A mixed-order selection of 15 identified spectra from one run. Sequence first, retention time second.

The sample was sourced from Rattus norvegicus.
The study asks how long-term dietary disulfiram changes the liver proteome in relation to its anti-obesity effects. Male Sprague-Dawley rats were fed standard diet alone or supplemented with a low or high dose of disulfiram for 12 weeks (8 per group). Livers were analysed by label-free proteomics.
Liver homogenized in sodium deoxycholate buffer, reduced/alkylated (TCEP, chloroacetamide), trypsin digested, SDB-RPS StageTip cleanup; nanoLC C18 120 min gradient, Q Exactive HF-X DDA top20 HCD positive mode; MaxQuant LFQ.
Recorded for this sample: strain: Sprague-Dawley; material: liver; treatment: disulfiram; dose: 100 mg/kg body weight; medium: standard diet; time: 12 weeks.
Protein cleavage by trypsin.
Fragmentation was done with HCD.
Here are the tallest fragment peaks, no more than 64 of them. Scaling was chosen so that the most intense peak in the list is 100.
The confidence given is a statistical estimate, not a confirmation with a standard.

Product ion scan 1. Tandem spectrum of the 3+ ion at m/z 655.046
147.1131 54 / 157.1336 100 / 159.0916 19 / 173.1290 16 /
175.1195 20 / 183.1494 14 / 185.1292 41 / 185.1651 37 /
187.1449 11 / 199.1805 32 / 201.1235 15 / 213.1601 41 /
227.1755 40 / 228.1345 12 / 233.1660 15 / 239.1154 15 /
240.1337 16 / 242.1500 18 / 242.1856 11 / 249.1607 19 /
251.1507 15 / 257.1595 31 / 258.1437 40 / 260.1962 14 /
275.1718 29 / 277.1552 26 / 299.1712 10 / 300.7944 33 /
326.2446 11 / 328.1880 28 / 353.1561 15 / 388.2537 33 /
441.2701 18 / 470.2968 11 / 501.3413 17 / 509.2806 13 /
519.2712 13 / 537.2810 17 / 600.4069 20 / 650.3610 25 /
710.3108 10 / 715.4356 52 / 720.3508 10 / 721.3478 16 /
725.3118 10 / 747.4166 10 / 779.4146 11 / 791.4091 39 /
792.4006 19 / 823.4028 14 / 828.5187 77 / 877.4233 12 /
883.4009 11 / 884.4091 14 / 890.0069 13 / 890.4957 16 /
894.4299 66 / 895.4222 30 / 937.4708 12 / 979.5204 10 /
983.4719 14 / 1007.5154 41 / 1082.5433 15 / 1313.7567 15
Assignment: ALNTHIEDLKLDVLLQK
Estimated probability: 0.99
Runners-up: none in contention
Interpreted peaks: 147.1131: y1, 275.1718: y2, 388.2537: y3, 501.3413: y4, 600.4069: y5, 715.4356: y6, 828.5187: y7, 1313.7567: y11, 890.0069: y15++, 185.1292: b2, 299.1712: b3, 537.2810: b5, 650.3610: b6, 779.4146: b7, 894.4299: b8, 1007.5154: b9, 257.1595: y2-H2O, 258.1437: y2-NH3, 470.2968: y8-NH3++, 519.2712: b5-H2O, 157.1336: a2, 509.2806: a5, 979.5204: a9, 185.1651: internal-VL-CO, 199.1805: internal-LL-CO, 213.1601: internal-VL, 227.1755: internal-LL, 228.1345: internal-LN, 239.1154: internal-TH, 242.1500: internal-LQ, 242.1856: internal-LK, 251.1507: internal-HI, 326.2446: internal-VLL, 328.1880: internal-LDV, 353.1561: internal-NTH, 441.2701: internal-LDVL
tR = 116.5 min

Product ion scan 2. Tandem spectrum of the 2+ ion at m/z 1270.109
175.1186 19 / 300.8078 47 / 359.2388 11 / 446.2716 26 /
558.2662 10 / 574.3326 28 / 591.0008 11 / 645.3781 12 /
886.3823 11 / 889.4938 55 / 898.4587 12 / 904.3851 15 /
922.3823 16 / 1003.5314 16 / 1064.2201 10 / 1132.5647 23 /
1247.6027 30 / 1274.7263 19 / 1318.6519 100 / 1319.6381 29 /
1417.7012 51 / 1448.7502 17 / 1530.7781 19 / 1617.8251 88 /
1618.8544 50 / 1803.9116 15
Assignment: VSNSGGSM[Oxidation]SVSLVADENPFAQSALR
Estimated probability: 0.99
Runners-up: none in contention
Interpreted peaks: 175.1186: y1, 359.2388: y3, 446.2716: y4, 574.3326: y5, 645.3781: y6, 889.4938: y8, 1003.5314: y9, 1132.5647: y10, 1247.6027: y11, 1318.6519: y12, 1417.7012: y13, 1530.7781: y14, 1617.8251: y15, 1803.9116: y17, 922.3823: b10, 904.3851: b10-H2O
tR = 117.9 min

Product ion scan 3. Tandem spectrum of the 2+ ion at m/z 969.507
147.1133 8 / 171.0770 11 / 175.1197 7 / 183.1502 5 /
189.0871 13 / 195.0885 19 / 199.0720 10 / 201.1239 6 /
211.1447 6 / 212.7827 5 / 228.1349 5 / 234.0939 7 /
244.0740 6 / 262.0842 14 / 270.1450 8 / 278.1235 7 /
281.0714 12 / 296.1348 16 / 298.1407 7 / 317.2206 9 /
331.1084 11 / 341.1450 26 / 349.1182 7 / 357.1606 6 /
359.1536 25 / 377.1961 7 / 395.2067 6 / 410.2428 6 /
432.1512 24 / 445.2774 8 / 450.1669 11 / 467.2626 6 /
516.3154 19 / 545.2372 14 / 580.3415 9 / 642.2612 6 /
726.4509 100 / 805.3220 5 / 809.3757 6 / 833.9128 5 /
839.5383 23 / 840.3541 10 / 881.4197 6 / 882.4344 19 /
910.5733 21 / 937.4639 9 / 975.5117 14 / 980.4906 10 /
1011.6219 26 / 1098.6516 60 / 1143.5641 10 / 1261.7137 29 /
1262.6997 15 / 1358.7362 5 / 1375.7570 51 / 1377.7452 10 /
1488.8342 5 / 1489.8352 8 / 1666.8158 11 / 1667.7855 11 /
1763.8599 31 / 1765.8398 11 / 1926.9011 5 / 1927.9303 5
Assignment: STC[Carbamidomethyl]TINYSTALPLAQGIK
Estimated probability: 0.99
Runners-up: none in contention
Interpreted peaks: 147.1133: y1, 317.2206: y3, 445.2774: y4, 516.3154: y5, 726.4509: y7, 839.5383: y8, 910.5733: y9, 1011.6219: y10, 1098.6516: y11, 1261.7137: y12, 1375.7570: y13, 1488.8342: y14, 189.0871: b2, 349.1182: b3, 450.1669: b4, 840.3541: b7, 1358.7362: y13-NH3, 171.0770: b2-H2O, 331.1084: b3-H2O, 432.1512: b4-H2O, 545.2372: b5-H2O, 183.1502: internal-LP-CO, 211.1447: internal-LP, 228.1349: internal-IN, 244.0740: internal-TC[Carbamidomethyl]-H2O, 262.0842: internal-TC[Carbamidomethyl], 410.2428: internal-PLAQ, 467.2626: internal-PLAQG, 1489.8352: y14 13C
Another precursor seems to contribute: GHTVLAGMNVYPPEFENIKEEYNVR (3+), giving 175.1197: y1, 195.0885: b2, 296.1348: b3, 395.2067: b4, 809.3757: y6, 1143.5641: b11, 1666.8158: y13, 1763.8599: y14
tR = 116.1 min

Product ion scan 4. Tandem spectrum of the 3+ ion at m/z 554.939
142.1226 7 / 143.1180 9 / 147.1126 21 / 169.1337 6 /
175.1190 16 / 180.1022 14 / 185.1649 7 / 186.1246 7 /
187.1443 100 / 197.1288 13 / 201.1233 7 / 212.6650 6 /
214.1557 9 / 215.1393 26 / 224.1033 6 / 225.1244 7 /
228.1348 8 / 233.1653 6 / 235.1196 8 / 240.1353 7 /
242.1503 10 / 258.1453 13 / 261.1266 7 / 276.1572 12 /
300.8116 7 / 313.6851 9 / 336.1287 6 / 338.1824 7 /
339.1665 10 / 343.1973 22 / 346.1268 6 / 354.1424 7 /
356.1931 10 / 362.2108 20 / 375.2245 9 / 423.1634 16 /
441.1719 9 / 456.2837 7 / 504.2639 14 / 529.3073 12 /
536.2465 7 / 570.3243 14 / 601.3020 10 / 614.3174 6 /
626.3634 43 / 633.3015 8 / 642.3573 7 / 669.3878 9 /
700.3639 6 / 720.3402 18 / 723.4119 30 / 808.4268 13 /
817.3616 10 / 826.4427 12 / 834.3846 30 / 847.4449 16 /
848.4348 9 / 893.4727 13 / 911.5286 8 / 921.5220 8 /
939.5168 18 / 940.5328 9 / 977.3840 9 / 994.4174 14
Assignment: TIQLNVC[Carbamidomethyl]NSEEVEK
Estimated probability: 0.99
Runners-up: none in contention
Interpreted peaks: 147.1126: y1, 276.1572: y2, 375.2245: y3, 504.2639: y4, 633.3015: y5, 720.3402: y6, 834.3846: y7, 994.4174: y8, 215.1393: b2, 343.1973: b3, 456.2837: b4, 570.3243: b5, 669.3878: b6, 258.1453: y2-H2O, 817.3616: y7-NH3, 977.3840: y8-NH3, 197.1288: b2-H2O, 187.1443: a2, 214.1557: internal-IQ-CO, 228.1348: internal-LN, 242.1503: internal-IQ, 346.1268: internal-SEE, 356.1931: internal-QLN
tR = 76.9 min

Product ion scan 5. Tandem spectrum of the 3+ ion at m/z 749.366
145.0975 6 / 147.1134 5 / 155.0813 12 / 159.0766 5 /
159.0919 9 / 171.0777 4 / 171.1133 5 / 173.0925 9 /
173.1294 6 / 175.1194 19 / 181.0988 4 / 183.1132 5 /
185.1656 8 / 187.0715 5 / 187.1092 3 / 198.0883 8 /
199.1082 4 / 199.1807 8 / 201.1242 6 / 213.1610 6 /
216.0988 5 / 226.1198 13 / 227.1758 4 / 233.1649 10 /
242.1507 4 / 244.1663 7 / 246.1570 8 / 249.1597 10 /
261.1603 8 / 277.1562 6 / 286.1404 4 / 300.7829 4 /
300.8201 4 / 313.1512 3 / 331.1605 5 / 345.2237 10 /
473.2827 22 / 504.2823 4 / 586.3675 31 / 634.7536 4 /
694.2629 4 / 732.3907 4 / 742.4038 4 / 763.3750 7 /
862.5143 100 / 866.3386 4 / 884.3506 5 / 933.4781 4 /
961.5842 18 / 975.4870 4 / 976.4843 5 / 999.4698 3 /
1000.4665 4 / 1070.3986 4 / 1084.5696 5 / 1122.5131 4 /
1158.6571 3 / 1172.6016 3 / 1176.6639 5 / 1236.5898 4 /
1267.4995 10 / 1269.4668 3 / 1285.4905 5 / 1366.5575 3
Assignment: ATASC[Carbamidomethyl]TYEGENTVLYLQVAR
Estimated probability: 0.99
Runners-up: none in contention
Interpreted peaks: 175.1194: y1, 246.1570: y2, 345.2237: y3, 473.2827: y4, 586.3675: y5, 862.5143: y7, 961.5842: y8, 1176.6639: y10, 173.0925: b2, 331.1605: b4, 884.3506: b8, 1070.3986: b10, 1285.4905: b12, 1158.6571: y10-H2O, 155.0813: b2-H2O, 226.1198: b3-H2O, 313.1512: b4-H2O, 866.3386: b8-H2O, 1267.4995: b12-H2O, 1366.5575: b13-H2O, 145.0975: a2, 159.0766: internal-AS, 171.1133: internal-VA, 173.1294: internal-TV-CO, 183.1132: internal-TV-H2O, 185.1656: internal-VL-CO, 187.0715: internal-EG, 198.0883: internal-NT-H2O, 201.1242: internal-TV, 213.1610: internal-VL, 216.0988: internal-NT, 242.1507: internal-LQ, 249.1597: internal-LY-CO, 277.1562: internal-LY, 504.2823: internal-YLQV
tR = 108.5 min

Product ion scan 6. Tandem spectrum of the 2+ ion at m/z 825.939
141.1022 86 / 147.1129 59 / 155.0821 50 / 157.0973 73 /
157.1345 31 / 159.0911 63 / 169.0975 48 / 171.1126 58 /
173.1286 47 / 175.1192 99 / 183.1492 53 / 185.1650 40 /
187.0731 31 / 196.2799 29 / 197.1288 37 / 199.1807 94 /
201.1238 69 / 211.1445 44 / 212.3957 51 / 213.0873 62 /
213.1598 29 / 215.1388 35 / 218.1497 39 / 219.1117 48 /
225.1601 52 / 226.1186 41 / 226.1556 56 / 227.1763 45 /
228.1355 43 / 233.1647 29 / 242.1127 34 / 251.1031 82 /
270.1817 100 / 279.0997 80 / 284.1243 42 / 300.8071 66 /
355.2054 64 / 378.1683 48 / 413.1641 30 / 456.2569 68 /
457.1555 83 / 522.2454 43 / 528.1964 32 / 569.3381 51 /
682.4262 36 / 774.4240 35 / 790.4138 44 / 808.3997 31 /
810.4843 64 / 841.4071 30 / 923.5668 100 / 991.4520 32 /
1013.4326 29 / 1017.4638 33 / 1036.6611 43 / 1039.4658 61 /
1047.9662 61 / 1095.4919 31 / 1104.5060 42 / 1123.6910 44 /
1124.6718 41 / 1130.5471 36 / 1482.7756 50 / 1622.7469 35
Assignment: APDEDSLIQLLTHAK
Estimated probability: 0.99
Runners-up: none in contention
Interpreted peaks: 147.1129: y1, 218.1497: y2, 355.2054: y3, 456.2569: y4, 569.3381: y5, 682.4262: y6, 810.4843: y7, 923.5668: y8, 1036.6611: y9, 1123.6910: y10, 1482.7756: y13, 790.4138: y14++, 169.0975: b2, 284.1243: b3, 413.1641: b4, 528.1964: b5, 841.4071: b8, 201.1238: y2-NH3, 141.1022: a2, 457.1555: internal-PDED
tR = 130.8 min

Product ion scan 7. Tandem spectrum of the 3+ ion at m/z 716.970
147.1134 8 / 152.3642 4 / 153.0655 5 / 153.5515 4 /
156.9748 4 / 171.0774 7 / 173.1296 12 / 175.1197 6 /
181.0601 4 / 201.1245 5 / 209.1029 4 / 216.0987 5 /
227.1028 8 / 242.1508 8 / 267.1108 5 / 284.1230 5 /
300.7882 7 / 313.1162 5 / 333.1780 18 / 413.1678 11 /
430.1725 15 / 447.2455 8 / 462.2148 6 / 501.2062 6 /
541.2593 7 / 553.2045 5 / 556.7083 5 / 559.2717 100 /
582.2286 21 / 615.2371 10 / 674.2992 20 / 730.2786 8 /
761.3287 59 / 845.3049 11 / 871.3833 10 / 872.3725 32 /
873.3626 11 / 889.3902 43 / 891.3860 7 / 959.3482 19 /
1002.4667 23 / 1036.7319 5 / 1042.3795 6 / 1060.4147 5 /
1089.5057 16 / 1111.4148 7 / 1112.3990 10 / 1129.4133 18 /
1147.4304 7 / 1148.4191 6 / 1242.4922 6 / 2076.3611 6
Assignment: YEHANDDNTSLQSDPEGEK
Estimated probability: 0.99
Runners-up: none in contention
Interpreted peaks: 147.1134: y1, 333.1780: y3, 462.2148: y4, 559.2717: y5, 674.2992: y6, 761.3287: y7, 889.3902: y8, 1002.4667: y9, 1089.5057: y10, 430.1725: b3, 501.2062: b4, 730.2786: b6, 845.3049: b7, 959.3482: b8, 1147.4304: b10, 541.2593: y5-H2O, 871.3833: y8-H2O, 1042.3795: b9-H2O, 1129.4133: b10-H2O, 1242.4922: b11-H2O, 173.1296: internal-SL-CO, 201.1245: internal-SL, 209.1029: internal-HA, 216.0987: internal-NT, 227.1028: internal-PE, 242.1508: internal-LQ, 267.1108: internal-EH, 284.1230: internal-PEG, 413.1678: internal-PEGE
tR = 38.5 min

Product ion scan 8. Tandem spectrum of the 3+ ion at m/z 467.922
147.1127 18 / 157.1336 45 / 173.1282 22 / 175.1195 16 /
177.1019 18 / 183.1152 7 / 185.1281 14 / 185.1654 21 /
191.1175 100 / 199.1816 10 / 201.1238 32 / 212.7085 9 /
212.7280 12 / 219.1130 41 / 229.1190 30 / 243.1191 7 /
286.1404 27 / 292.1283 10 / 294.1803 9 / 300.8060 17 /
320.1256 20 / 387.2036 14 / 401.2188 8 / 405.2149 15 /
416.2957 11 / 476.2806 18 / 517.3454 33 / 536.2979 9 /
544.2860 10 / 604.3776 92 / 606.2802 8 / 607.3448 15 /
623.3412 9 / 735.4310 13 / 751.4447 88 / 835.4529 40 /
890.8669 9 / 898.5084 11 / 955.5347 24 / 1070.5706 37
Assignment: FALDGFFSTIRK
Estimated probability: 0.99
Runners-up: none in contention
Interpreted peaks: 147.1127: y1, 416.2957: y3, 517.3454: y4, 604.3776: y5, 751.4447: y6, 898.5084: y7, 955.5347: y8, 1070.5706: y9, 219.1130: b2, 294.1803: y5-NH3++, 191.1175: a2, 157.1336: internal-AL-CO, 185.1281: internal-AL, 201.1238: internal-LD-CO, 229.1190: internal-LD, 286.1404: internal-LDG, 320.1256: internal-DGF
tR = 124.5 min

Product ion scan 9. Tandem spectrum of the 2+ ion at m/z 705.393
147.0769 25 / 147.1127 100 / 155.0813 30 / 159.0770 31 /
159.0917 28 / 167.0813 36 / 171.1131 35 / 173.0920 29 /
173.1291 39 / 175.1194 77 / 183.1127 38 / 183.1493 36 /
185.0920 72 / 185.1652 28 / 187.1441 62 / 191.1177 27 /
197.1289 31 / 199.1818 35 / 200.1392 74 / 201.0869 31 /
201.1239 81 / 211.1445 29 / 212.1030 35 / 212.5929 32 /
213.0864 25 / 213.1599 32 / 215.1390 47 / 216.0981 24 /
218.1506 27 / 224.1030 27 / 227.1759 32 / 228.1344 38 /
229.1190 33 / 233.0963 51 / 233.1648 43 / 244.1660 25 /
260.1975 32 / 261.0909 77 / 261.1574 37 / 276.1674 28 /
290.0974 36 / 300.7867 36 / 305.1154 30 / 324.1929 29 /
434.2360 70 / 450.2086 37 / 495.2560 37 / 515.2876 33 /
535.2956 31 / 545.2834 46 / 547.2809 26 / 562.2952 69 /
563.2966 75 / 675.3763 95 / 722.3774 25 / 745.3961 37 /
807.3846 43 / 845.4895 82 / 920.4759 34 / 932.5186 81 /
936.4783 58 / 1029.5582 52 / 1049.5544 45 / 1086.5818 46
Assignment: [Gln->pyro-Glu]-QVIGPSGLLQGTTR
Estimated probability: 0.99
Runners-up: none in contention
Interpreted peaks: 175.1194: y1, 276.1674: y2, 434.2360: y4, 562.2952: y5, 675.3763: y6, 845.4895: y8, 932.5186: y9, 1029.5582: y10, 515.2876: y10++, 1086.5818: y11, 324.1929: b3, 547.2809: b6-H2O, 183.1127: a2
tR = 122.2 min

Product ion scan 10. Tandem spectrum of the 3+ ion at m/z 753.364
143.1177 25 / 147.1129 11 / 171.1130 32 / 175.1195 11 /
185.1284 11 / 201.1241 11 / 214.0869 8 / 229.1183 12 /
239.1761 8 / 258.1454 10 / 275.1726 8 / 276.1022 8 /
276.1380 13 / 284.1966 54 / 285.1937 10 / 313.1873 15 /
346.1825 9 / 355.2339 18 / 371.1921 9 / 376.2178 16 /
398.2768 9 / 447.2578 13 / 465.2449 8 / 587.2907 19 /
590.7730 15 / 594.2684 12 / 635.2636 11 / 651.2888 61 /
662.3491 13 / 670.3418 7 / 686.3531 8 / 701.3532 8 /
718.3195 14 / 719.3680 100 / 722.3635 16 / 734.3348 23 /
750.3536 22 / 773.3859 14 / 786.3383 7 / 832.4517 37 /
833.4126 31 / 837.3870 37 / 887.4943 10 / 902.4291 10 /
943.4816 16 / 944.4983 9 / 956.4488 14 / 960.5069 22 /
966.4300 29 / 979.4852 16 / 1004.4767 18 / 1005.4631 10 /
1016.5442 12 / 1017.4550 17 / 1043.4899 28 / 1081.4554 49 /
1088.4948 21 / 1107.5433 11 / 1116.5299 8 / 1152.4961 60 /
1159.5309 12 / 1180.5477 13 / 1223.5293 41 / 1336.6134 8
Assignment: M[Oxidation]KTEEVVGNFM[Oxidation]QIGSQATQK
Estimated probability: 0.99
Runners-up: none in contention
Interpreted peaks: 147.1129: y1, 275.1726: y2, 376.2178: y3, 447.2578: y4, 662.3491: y6, 719.3680: y7, 832.4517: y8, 960.5069: y9, 1107.5433: y10, 276.1380: b2, 635.2636: b5, 734.3348: b6, 833.4126: b7, 1004.4767: b9, 258.1454: y2-NH3, 701.3532: y7-H2O, 943.4816: y9-NH3, 313.1873: b3-CH4SO, 670.3418: b6-CH4SO
tR = 78.5 min

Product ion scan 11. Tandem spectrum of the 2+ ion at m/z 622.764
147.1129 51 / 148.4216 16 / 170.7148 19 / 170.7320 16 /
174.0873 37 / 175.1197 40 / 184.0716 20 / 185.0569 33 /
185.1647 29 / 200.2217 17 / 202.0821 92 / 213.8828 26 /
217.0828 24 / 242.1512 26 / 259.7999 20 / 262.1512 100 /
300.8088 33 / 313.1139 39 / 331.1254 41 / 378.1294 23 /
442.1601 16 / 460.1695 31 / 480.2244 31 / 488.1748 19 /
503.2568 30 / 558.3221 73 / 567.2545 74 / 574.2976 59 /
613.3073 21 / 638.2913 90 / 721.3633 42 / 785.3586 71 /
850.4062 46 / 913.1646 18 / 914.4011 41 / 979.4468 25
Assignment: NSEEFASAM[Oxidation]SR
Estimated probability: 0.99
Runners-up: none in contention
Interpreted peaks: 175.1197: y1, 262.1512: y2, 480.2244: y4, 567.2545: y5, 638.2913: y6, 785.3586: y7, 914.4011: y8, 202.0821: b2, 331.1254: b3, 460.1695: b4, 503.2568: y5-CH4SO, 574.2976: y6-CH4SO, 721.3633: y7-CH4SO, 850.4062: y8-CH4SO, 979.4468: y9-CH4SO, 184.0716: b2-H2O, 185.0569: b2-NH3, 313.1139: b3-H2O, 442.1601: b4-H2O, 174.0873: a2, 217.0828: internal-SE
tR = 36.8 min

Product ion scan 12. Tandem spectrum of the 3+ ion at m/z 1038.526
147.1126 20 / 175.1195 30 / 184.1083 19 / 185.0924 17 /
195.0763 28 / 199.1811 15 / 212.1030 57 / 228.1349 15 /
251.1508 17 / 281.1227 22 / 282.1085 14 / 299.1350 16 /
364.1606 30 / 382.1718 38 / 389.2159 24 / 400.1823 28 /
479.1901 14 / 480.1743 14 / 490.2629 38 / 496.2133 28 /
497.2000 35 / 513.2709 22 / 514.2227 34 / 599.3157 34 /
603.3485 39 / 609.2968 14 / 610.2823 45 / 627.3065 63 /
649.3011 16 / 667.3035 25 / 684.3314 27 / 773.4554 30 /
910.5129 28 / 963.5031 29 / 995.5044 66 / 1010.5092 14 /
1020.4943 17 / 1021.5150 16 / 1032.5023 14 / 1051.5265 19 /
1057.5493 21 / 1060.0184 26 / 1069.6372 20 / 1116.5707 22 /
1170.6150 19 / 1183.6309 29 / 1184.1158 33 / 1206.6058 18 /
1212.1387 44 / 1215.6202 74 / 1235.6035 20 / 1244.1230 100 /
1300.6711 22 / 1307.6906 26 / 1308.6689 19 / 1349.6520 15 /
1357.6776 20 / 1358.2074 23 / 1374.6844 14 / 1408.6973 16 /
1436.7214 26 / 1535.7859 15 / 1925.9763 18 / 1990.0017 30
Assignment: NPSTNLGPTLEPEEVVEHLM[Oxidation]HGILTNQK
Estimated probability: 0.99
Runners-up: none in contention
Interpreted peaks: 147.1126: y1, 389.2159: y3, 490.2629: y4, 603.3485: y5, 773.4554: y7, 910.5129: y8, 1057.5493: y9, 1170.6150: y10, 1307.6906: y11, 1436.7214: y12, 1535.7859: y13, 1990.0017: y17, 1060.0184: y18++, 1116.5707: y19++, 1215.6202: y21++, 1244.1230: y22++, 1300.6711: y23++, 1357.6776: y24++, 212.1030: b2, 299.1350: b3, 400.1823: b4, 514.2227: b5, 627.3065: b6, 684.3314: b7, 995.5044: b10, 1051.5265: y18-NH3++, 1206.6058: y21-H2O++, 1212.1387: y22-CH4SO++, 1235.6035: y22-NH3++, 195.0763: b2-NH3, 281.1227: b3-H2O, 282.1085: b3-NH3, 382.1718: b4-H2O, 496.2133: b5-H2O, 497.2000: b5-NH3, 609.2968: b6-H2O, 610.2823: b6-NH3, 667.3035: b7-NH3, 1020.4943: b19-NH3++, 184.1083: a2, 599.3157: a6, 1032.5023: prec-H2O+++, 185.0924: internal-PS, 228.1349: internal-NL, 251.1508: internal-HL
tR = 134.4 min

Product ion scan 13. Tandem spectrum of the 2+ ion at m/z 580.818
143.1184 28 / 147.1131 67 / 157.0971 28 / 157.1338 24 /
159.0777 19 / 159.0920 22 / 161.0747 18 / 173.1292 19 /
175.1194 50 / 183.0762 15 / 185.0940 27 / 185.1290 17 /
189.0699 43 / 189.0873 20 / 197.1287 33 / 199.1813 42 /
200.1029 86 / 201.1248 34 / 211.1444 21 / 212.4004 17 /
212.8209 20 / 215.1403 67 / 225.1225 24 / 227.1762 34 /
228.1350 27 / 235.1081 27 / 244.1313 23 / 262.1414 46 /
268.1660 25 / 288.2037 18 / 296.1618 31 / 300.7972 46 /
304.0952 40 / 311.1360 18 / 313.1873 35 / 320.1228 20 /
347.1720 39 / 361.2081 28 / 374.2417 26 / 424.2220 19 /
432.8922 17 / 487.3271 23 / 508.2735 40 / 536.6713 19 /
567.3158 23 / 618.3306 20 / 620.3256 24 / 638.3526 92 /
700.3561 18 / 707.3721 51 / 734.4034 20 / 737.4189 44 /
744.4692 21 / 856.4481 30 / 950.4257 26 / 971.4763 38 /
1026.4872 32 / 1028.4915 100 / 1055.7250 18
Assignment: [Gln->pyro-Glu]-QLAQVATFATK
Estimated probability: 0.98
Runners-up: none in contention
Interpreted peaks: 147.1131: y1, 567.3158: y5, 638.3526: y6, 737.4189: y7, 225.1225: b2, 296.1618: b3, 424.2220: b4, 197.1287: a2, 268.1660: a3
tR = 116.6 min

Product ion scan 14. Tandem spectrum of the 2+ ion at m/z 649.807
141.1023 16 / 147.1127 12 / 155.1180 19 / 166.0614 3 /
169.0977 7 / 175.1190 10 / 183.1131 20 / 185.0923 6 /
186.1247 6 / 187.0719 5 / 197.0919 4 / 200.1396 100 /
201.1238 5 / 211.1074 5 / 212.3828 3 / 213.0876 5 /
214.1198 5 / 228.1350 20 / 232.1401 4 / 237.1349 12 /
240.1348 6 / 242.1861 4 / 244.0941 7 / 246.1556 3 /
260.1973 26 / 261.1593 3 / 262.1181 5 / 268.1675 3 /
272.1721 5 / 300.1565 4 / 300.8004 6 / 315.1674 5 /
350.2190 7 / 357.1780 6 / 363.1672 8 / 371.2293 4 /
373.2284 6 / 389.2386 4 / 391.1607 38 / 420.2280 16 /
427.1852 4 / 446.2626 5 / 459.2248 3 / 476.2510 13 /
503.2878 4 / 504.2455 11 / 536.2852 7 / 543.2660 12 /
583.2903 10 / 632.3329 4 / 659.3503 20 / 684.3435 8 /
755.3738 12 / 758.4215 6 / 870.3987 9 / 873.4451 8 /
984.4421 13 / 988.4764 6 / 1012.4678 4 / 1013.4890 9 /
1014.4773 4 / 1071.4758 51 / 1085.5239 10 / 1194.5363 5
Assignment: NISNDATYC[Carbamidomethyl]IK
Estimated probability: 0.99
Runners-up: none in contention
Interpreted peaks: 147.1127: y1, 260.1973: y2, 420.2280: y3, 583.2903: y4, 684.3435: y5, 755.3738: y6, 870.3987: y7, 984.4421: y8, 1071.4758: y9, 228.1350: b2, 315.1674: b3, 242.1861: y2-H2O, 427.1852: y7-NH3++, 211.1074: b2-NH3, 200.1396: a2, 183.1131: internal-IS-H2O, 187.0719: internal-DA, 201.1238: internal-IS
tR = 59.3 min

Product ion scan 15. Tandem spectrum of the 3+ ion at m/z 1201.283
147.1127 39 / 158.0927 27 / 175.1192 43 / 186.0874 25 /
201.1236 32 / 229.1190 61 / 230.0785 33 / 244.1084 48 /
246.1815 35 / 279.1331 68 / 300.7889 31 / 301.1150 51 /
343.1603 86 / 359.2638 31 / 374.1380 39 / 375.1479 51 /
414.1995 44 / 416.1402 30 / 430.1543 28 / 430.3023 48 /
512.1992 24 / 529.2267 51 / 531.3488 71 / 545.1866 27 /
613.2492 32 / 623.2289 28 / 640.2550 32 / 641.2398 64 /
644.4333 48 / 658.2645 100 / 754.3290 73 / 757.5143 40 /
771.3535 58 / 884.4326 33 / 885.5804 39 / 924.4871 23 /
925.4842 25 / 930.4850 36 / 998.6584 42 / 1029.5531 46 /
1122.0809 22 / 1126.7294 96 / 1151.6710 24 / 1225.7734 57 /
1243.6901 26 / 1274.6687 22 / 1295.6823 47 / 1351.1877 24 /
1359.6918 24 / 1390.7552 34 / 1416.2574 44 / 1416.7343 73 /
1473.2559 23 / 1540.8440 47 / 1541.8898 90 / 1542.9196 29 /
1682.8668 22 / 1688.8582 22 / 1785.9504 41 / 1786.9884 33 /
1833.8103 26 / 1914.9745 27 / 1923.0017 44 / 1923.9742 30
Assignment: IDNADELLESFLDGFHDESTQVQLQLLTAIVK
Estimated probability: 0.99
Runners-up: none in contention
Interpreted peaks: 147.1127: y1, 246.1815: y2, 359.2638: y3, 430.3023: y4, 531.3488: y5, 644.4333: y6, 757.5143: y7, 885.5804: y8, 998.6584: y9, 1126.7294: y10, 1225.7734: y11, 1359.6918: y24++, 1416.2574: y25++, 229.1190: b2, 343.1603: b3, 414.1995: b4, 529.2267: b5, 658.2645: b6, 771.3535: b7, 884.4326: b8, 1351.1877: y24-NH3++, 512.1992: b5-NH3, 640.2550: b6-H2O, 641.2398: b6-NH3, 754.3290: b7-NH3, 201.1236: a2, 158.0927: internal-NA-CO, 186.0874: internal-NA, 230.0785: internal-DN, 301.1150: internal-DNA, 416.1402: internal-DNAD, 430.1543: internal-NADE
tR = 136.8 min